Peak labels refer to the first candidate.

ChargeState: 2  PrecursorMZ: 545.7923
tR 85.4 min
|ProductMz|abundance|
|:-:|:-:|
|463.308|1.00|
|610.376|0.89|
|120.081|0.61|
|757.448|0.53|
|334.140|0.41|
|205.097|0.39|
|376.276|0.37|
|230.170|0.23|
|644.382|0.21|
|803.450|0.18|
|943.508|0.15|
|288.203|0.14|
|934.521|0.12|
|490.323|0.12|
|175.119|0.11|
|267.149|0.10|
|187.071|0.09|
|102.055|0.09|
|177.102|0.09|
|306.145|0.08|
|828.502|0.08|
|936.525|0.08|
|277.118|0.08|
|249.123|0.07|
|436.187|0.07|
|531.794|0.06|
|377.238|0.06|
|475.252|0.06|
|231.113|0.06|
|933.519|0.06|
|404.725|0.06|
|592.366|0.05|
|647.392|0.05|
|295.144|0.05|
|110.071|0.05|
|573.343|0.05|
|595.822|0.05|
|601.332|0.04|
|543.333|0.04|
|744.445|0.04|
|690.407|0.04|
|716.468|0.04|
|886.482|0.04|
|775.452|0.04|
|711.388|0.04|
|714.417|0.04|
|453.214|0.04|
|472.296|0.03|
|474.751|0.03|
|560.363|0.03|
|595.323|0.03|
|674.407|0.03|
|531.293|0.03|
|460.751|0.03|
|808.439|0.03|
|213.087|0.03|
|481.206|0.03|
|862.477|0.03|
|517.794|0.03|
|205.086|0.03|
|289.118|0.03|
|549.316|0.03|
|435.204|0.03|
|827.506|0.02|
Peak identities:
102.055 imm(E)
120.081 imm(F)
177.102 a(2)
187.071 internal GE
205.097 b(2)
230.170 tag ion
249.123 internal EF-CO
267.149 internal FF-CO
277.118 internal EF
295.144 internal FF
306.145 a(3)
334.140 b(3)
376.276 y(1)
453.214 a(4)
463.308 y(2)
481.206 b(4)
592.366 y(3)-H2O
610.376 y(3)
757.448 y(4)
886.482 y(5)
943.508 y(6)
Putative peptide: FGEFFSK[+229.1629] 99%
Calculated monoisotopic mass: 1089.5698 Da; Intensity explained: 69%; Cleavages seen: 6 of 6; Protein match: Lactotransferrin (LTF, A0ABI7ZHK1); Taxon: Felis catus; Measured neutral mass: 1089.570 Da

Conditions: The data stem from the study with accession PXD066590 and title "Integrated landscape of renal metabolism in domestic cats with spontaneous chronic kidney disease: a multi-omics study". Species of origin: Felis catus. The sample: material: kidney medulla. Digestion: trypsin. MS used: Orbitrap Fusion Lumos.